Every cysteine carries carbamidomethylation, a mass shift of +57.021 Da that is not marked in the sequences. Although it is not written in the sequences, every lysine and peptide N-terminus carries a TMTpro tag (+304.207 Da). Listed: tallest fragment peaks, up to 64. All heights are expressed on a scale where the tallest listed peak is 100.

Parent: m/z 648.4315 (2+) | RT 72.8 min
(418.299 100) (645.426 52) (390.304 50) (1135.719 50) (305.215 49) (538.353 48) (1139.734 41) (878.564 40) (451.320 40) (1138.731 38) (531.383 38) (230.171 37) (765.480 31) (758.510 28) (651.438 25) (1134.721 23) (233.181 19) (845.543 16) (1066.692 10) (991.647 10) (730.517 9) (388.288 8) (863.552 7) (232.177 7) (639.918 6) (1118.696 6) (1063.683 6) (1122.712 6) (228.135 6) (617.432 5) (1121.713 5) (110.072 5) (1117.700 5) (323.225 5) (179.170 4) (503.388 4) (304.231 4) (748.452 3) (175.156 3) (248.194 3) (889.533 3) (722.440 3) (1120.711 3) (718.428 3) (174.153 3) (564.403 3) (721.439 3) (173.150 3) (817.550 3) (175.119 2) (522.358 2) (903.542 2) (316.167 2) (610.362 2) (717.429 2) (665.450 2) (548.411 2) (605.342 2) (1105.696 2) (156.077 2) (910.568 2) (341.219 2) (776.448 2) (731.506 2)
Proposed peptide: LIGGISK - 0.70; or ILGGLSK - 0.20
Leucine and isoleucine cannot be told apart here.
Measured neutral mass: 1294.848 Da
Peak labels, taking the likeliest candidate: internal IGG = 228.135 | cleaved tag = 305.215 | internal IGGI = 341.219 | a(1)+ = 390.304 | b(1)+ = 418.299 | y(1)+ = 451.320 | a(2)+ = 503.388 | b(2)+ = 531.383 | y(2)+ = 538.353 | a(4)+ = 617.432 | precursor-NH3++ = 639.918 | b(4)+ = 645.426 | y(3)+ = 651.438 | a(5)+ = 730.517 | y(5)-NH3+ = 748.452 | b(5)+ = 758.510 | y(5)+ = 765.480 | a(6)+ = 817.550 | b(6)+ = 845.543 | y(6)+ = 878.564

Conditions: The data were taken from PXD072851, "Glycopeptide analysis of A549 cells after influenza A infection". Recorded for this sample: organism: Homo sapiens; influenza A virus; strain: A549; material: cells; fraction: F13. The protease here was trypsin. Ion dissociation was performed by HCD.